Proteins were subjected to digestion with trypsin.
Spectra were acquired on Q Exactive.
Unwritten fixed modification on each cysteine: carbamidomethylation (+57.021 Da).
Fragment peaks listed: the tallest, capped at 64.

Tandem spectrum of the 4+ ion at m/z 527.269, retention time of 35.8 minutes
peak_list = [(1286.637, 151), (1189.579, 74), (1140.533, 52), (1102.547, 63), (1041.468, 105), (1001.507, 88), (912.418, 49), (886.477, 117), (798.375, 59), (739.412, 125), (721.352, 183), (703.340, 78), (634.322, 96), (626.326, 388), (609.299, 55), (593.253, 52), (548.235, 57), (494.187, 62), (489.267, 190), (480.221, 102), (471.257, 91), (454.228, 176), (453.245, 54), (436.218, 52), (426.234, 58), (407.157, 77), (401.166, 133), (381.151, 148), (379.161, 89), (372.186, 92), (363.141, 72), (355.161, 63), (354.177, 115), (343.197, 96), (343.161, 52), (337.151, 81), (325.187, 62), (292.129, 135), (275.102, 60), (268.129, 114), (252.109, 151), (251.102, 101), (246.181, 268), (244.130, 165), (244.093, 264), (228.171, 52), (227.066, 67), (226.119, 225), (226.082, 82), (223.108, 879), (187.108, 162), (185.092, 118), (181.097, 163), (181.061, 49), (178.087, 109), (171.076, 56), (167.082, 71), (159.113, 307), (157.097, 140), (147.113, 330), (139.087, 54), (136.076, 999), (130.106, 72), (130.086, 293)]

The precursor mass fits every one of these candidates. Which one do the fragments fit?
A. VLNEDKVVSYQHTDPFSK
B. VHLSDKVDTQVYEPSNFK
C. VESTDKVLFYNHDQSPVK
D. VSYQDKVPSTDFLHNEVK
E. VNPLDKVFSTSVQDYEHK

Option D. Series b and y, matched ions: 1 for A, 2 for B, 2 for C, 13 for D and 1 for E.

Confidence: 99%
Ion assignments:
ion	m/z
y1	147.113
y2	246.181
y4	489.267
y5	626.326
y6	739.412
y7	886.477
y8	1001.507
y9	1102.547
y10	1189.579
y11	1286.637
b2	187.108
b5	593.253
b6	721.352
y1-17	130.086
y2-18	228.171
y4-18	471.257
y5-17	609.299
b6-18	703.340
a2	159.113
PS-28 internal	157.097
PS-18 internal	167.082
PS internal	185.092
SY-28 internal	223.108
QD internal	244.093
DK internal	244.130
SY internal	251.102
HN internal	252.109
YQ internal	292.129
NEV internal	343.161
DKV internal	343.197
HNE-18 internal	363.141
QDK internal	372.186
SYQ internal	379.161
HNE internal	381.151
PSTD internal	401.166
YQD internal	407.157
HNEV internal	480.221
SYQD internal	494.187
PSTDF internal	548.235
imm(Y)	136.076